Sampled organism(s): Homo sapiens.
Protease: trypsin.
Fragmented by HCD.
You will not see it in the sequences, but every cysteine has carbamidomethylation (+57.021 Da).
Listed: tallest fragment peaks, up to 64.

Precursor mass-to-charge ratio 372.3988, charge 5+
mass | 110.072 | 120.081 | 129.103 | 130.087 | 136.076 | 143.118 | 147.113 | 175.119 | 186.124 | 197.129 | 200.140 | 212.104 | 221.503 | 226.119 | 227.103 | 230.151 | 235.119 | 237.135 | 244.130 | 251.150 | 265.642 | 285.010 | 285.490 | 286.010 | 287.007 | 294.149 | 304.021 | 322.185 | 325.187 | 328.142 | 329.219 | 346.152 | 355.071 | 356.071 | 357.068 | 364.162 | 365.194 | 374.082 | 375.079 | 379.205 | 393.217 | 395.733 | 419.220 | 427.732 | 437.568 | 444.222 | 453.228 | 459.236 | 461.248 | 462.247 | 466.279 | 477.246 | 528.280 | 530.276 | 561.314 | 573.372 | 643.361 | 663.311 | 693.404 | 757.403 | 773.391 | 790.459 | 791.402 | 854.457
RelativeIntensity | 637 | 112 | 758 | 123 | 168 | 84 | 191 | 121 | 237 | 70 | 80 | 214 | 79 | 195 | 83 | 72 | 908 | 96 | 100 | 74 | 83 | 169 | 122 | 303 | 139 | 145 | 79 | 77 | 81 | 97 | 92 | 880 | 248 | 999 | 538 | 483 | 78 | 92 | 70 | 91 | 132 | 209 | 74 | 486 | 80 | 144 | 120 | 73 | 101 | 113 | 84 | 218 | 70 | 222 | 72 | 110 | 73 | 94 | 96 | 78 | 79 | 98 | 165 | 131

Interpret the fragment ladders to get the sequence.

Precursor neutral mass is 1856.958 Da (m/z 372.3988, charge state 5+).

Series: y; read from: C-terminus; start: water plus a proton (19.018):
y1 147.113: +128.095 = K
y2 294.149: +147.036 = M(+15.99)
y3 393.217: +99.068 = V
y4 530.276: +137.059 = H
y5 643.361: +113.085 = L/I
y6 757.403: +114.042 = N
y7 854.457: +97.054 = P
The whole peptide (MH+) lies 1003.51 above the last y ion, matching a gap of unknown composition

For the b series, read from the N-terminus and start from a proton (1.007):
b2 235.119: +234.112 = a mass that would fit A + Y, or F + S, or H + P
b3 364.162: +129.043 = E
b4 477.246: +113.084 = L/I
b? 663.311: +186.065 = a mass that would fit W, or A + D, or E + G
b? 791.402: +128.091 = K

b 791.402 plus y 854.457 differs from the neutral mass plus two protons by 213.11 = a mass that would fit G + R, or N + V

Result: <234.112>EL<186.065>K<213.11>PNLHVM[+15.9949]K, incomplete where a mass is shown. Read L as L or I.

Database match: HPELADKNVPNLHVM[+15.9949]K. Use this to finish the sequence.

The gap of 234.112 is HP, calculated 234.112.
The gap of 186.065 is AD, calculated 186.064.
The gap of 213.11 is NV, calculated 213.111.
Peptide mass: 1856.957 Da (calculated).

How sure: near certain, 99%
Ions assigned: imm H at 110.072; y1-H2O at 129.103; y1-NH3 at 130.087; y1 at 147.113; internal VP at 197.129; internal PN at 212.104; internal PE at 227.103; y2-CH4SO at 230.151; b2 at 235.119; internal HV at 237.135; internal DK at 244.130; internal LH at 251.150; y4 2+ at 265.642; y7 3+ at 285.490; y2 at 294.149; y5 2+ at 322.185; internal PNL at 325.187; y3-CH4SO at 329.219; b3-H2O at 346.152; b3 at 364.162; internal NLH at 365.194; y6 2+ at 379.205; y3 at 393.217; y7-CH4SO 2+ at 395.733; y7-NH3 2+ at 419.220; y7 2+ at 427.732; y11 3+ at 437.568; b8-H2O 2+ at 444.222; b8 2+ at 453.228; b4-H2O at 459.236; y12 3+ at 461.248; internal PNLH at 462.247; y4-CH4SO at 466.279; b4 at 477.246; y4 at 530.276; internal PNLHV at 561.314; y5 at 643.361; b6 at 663.311; y6-CH4SO at 693.404; y6 at 757.403; b7-H2O at 773.391; y7-CH4SO at 790.459; b7 at 791.402; y7 at 854.457